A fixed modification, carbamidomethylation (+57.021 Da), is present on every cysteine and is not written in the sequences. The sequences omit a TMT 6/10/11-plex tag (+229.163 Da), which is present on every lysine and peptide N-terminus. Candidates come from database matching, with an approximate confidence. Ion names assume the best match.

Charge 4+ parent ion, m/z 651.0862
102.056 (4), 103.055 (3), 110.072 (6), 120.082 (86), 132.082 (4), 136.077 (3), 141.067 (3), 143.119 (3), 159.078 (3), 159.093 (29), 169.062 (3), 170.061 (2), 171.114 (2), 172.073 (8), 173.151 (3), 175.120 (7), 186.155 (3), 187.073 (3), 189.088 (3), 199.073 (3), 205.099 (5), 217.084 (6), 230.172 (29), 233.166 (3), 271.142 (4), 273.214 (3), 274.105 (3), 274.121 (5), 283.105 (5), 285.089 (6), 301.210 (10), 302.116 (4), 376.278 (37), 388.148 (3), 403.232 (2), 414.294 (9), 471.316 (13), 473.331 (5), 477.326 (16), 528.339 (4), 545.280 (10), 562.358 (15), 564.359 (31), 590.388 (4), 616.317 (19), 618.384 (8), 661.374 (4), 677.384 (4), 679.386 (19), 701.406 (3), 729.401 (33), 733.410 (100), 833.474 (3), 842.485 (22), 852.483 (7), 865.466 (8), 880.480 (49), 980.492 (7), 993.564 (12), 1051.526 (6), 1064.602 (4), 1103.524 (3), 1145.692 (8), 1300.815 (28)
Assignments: b5 at 733.41, imm(F) at 120.08, b6 at 880.48, y1 at 376.28, y3 at 564.36, imm(W) at 159.09, cleaved tag at 230.17, y4 at 679.39, y2 at 477.33, b3 at 471.32, b7 at 993.56, b1 at 301.21, b2 at 414.29, internal GN at 172.07, b4 at 618.38, y5 at 865.47, y6 at 980.49, a6 at 852.48, internal SE at 217.08, y7 at 1051.53, internal DW-CO at 274.12, internal GF at 205.10, b8 at 1064.60, internal DW at 302.12, y4-H2O at 661.37, imm(E) at 102.06, internal GNV at 271.14, a4 at 590.39, a1 at 273.21, internal ST at 189.09, internal AS at 159.08, internal LG-CO at 143.12, internal AS-H2O at 141.07, internal SEG at 274.11, internal SEGN at 388.15, internal EG at 187.07, internal SE-H2O at 199.07, internal EG-H2O at 169.06, internal LG at 171.11
Assignment: ALGFDFIASEGNVADWDSTK
Reliability: near certain, 99%
PTMs: only the fixed ones
Monoisotopic mass: 2600.3164 Da
Bonds covered: 15 of 19
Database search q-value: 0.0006
Measured neutral mass: 2600.316 Da
Residues the ladder does not order: S9-V13

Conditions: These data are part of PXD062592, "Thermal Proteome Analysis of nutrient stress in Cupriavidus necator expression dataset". Sample from Cupriavidus necator H16. Conditions of this sample: strain: H16; material: cells. The enzyme used for digestion was trypsin. What were the spectra measured on? Q Exactive. The peak lists were processed by MaxQuant, which moves fragments of known charge to their 1+ m/z.